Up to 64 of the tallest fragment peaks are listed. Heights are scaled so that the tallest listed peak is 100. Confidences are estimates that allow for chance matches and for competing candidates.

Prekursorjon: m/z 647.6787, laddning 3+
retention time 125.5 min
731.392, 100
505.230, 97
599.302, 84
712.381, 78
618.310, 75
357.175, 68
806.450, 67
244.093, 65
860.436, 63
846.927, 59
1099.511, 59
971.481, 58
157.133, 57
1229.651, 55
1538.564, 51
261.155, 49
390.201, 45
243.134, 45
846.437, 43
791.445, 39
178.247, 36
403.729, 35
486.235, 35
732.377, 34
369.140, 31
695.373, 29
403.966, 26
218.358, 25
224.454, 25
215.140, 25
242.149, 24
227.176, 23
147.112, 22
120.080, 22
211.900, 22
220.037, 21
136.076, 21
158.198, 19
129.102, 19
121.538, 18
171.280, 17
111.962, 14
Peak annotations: y1 +K = 147.112, y2 +N = 261.155, y3 +E = 390.201, y4 +D = 505.230, y5 +I = 618.310, y6 +L = 731.392, y7 +E = 860.436, y10 +IQQ = 1229.651, b2 +NE = 244.093, b3 +L = 357.175, b5 +LE = 599.302, b6 +I = 712.381, y1-H2O = 129.102, y8-NH3 = 971.481, y8-NH3 2+ = 486.235, y9-NH3 = 1099.511, b6-NH3 = 695.373, int. EL-CO = 215.140, int. LL = 227.176, int. IQ = 242.149, int. EL = 243.134
Candidate peptides:
- NELLEIIQQELIDENK (99%)
PTMs: none | Formula: C84H141N21O31 | Precursor error: +2.1 ppm | Bonds covered: 11 of 15 | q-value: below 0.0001 | Measured neutral mass: 1940.014 Da | Order not fixed by the main ion series: N1-E2, L4-E5, I7-Q9

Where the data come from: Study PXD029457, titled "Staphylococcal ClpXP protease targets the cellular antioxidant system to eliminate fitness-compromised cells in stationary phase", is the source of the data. Species sampled: Staphylococcus aureus. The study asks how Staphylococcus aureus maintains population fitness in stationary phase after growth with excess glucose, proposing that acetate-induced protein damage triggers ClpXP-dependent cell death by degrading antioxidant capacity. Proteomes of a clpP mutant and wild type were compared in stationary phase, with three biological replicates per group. Digested with trypsin. The mass spectrometer was Orbitrap Fusion Lumos.